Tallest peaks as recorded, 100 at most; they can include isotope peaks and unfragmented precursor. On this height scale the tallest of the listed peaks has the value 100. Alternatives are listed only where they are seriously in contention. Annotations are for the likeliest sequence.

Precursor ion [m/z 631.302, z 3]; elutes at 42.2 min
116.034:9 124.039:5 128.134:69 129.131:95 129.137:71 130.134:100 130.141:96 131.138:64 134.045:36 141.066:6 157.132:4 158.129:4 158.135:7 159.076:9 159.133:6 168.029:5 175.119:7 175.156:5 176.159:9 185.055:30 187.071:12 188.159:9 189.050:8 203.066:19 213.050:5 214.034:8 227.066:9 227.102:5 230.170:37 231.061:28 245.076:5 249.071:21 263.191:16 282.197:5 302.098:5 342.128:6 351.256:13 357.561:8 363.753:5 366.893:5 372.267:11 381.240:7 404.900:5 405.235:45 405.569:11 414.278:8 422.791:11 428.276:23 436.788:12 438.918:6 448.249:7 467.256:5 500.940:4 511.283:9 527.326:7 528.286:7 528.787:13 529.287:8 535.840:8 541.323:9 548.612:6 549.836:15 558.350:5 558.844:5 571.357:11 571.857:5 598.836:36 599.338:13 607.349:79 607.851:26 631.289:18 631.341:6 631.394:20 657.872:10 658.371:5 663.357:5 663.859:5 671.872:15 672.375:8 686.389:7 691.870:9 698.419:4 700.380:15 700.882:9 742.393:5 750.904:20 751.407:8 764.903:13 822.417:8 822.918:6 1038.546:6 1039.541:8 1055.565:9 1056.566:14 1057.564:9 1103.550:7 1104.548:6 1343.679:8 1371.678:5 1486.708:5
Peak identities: 116.034 -> y1-H2O, 128.134 -> tag reporter, 129.131 -> tag reporter, 129.137 -> tag reporter, 130.134 -> tag reporter, 130.141 -> tag reporter, 131.138 -> tag reporter, 134.045 -> y1, 230.170 -> whole tag, 231.061 -> y2-H2O, 249.071 -> y2, 302.098 -> internal DEG, 342.128 -> internal PED, 363.753 -> b2-NH3 2+, 372.267 -> b2 2+, 428.276 -> b3-NH3 2+, 436.788 -> b3 2+, 541.323 -> b5-NH3 2+, 549.836 -> b5 2+, 598.836 -> b6-NH3 2+, 599.338 -> b6-NH3 2+ 13C, 607.349 -> b6 2+, 607.851 -> b6 2+ 13C, 663.357 -> b7-NH3 2+, 663.859 -> b7-NH3 2+ 13C, 671.872 -> b7 2+, 672.375 -> b7 2+ 13C, 691.870 -> b8-NH3 2+, 700.380 -> b8 2+, 700.882 -> b8 2+ 13C, 764.903 -> b9 2+, 822.417 -> b10 2+, 822.918 -> b10 2+ 13C
First choice: [TMT6plex]-K[TMT6plex]REPEDEGEDDD - secure
Mods: a TMT 6/10/11-plex tag on the N-terminus and a TMT 6/10/11-plex tag on K1 | Elemental formula: C71[13C]8H124N18[15N]2O33 | Calculated mass: 1890.8849 Da | Matched intensity: 62% | Bond coverage: 9 of 11 | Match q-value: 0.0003 | Organism: Homo sapiens | Observed mass: 1890.884 Da | Stretches of unproven order: K1-R2, P4-E5

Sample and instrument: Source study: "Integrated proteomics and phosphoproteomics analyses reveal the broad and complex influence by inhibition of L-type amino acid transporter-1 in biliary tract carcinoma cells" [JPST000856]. The sample analysed here came from Homo sapiens. Recorded for this sample: strain: KKU-100; material: biliary tract cancer cells; extract: whole proteome. The protease used was trypsin. Acquisition instrument: Q Exactive.